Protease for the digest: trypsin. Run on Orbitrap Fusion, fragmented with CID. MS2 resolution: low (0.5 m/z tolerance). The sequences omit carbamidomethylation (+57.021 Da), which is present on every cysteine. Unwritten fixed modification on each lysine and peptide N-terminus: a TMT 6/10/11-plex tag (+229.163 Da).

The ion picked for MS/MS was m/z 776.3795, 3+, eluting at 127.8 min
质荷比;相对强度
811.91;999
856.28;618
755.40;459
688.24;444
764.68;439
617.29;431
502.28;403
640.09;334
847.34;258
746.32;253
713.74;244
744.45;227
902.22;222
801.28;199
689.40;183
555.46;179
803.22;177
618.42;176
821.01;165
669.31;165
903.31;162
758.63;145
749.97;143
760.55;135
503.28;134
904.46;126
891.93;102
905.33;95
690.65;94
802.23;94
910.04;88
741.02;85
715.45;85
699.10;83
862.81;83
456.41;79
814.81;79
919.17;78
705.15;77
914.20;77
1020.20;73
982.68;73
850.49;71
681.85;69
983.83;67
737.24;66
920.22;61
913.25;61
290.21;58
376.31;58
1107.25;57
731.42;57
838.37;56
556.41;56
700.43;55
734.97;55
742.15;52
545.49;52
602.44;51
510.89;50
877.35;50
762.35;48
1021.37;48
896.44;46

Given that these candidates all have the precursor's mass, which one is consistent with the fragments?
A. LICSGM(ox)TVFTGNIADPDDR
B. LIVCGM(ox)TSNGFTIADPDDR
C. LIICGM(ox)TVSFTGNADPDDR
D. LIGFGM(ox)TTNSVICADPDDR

Best fit: B

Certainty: almost certain
Marked peaks: {"y2": 290.21, "b2": 456.41, "y4": 502.28, "y4 M+1": 503.28, "b3": 555.46, "b3 M+1": 556.41, "y5": 617.29, "y5 M+1": 618.42, "b10(2+)": 640.09, "y6": 688.24, "y6 M+1": 689.40, "b11(2+)": 713.74, "b4": 715.45, "a5": 744.45, "y7": 801.28, "y7 M+1": 802.23, "b14(2+)": 856.28, "y8": 902.22, "y8 M+1": 903.31}